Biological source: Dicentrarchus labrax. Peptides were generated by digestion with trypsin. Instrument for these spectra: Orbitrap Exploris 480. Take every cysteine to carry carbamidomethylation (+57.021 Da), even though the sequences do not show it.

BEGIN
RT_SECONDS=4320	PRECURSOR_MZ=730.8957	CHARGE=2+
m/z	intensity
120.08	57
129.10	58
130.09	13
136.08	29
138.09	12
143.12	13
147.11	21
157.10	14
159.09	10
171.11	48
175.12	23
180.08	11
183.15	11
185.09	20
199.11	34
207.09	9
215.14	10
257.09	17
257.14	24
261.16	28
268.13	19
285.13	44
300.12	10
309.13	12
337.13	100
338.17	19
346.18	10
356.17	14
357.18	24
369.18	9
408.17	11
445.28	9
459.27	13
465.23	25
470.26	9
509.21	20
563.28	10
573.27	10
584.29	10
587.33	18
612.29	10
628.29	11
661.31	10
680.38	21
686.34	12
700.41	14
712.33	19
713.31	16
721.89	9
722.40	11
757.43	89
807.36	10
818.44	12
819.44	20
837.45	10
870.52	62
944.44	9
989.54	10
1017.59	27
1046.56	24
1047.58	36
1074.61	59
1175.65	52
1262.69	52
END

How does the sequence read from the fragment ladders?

At charge 2+, a precursor m/z of 730.8957 gives a neutral mass of 1459.777 Da.

y series, C-terminal residue first, counted from water plus a proton (19.018):
y1 175.12: +156.10 = R
y3 346.18: +171.06 = perhaps G + N (order unknown)
y4 459.27: +113.09 = L/I
y5 587.33: +128.06 = Q
y6 700.41: +113.08 = L/I
y7 757.43: +57.02 = G
y8 870.52: +113.09 = L/I
y9 1017.59: +147.07 = F
y10 1074.61: +57.02 = G
y11 1175.65: +101.04 = T
y12 1262.69: +87.04 = S
Last y ion to whole peptide (MH+): 198.09 = perhaps P + T (order unknown)

The steps fix <gap 198.09>STGFLGLQL<gap 171.06>R, where a mass stands for residues that they leave open. Each L may be isoleucine.

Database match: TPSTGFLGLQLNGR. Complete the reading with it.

- TP: calculated 198.100, observed 198.09
- NG: calculated 171.064, observed 171.06
Calculated mass 1459.778 Da; observed 1459.777 Da.

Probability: 99%
Annotation: 120.08 imm F; 157.10 int PS-CO; 171.11 a2; 175.12 y1; 185.09 int PS; 199.11 b2; 268.13 b3-H2O; 346.18 y3; 369.18 b4-H2O; 459.27 y4; 573.27 b6-H2O; 587.33 y5; 680.38 y13^2+; 686.34 b7-H2O; 700.41 y6; 721.89 prec-H2O^2+; 722.40 prec-H2O^2+ M+1; 757.43 y7; 870.52 y8; 1017.59 y9; 1074.61 y10; 1175.65 y11; 1262.69 y12